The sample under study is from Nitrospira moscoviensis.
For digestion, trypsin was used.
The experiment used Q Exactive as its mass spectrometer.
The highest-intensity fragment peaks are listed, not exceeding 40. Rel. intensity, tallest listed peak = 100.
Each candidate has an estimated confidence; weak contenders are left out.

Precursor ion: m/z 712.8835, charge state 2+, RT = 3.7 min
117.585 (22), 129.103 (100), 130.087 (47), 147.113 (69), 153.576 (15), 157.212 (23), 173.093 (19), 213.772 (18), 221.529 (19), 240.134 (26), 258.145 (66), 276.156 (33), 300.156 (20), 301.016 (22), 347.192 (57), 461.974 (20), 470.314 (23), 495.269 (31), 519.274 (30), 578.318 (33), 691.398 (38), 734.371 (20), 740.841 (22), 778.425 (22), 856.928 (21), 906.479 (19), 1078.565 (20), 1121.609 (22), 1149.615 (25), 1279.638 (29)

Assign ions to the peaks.
y1	147.113
y2	276.156
y3	347.192
y5	519.274
y7	734.371
b5	578.318
b6	691.398
b7	778.425
b8	906.479
b10	1078.565
b11	1149.615
y1-H2O	129.103
y1-NH3	130.087
y2-H2O	258.145
b9-H2O²⁺	495.269
TA internal	173.093

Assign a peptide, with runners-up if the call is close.
VQRGHLSQTAAEK
ID confidence: 0.99

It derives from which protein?
Urease subunit alpha (ureC, A0A0K2G9Q9), residues 386 to 398.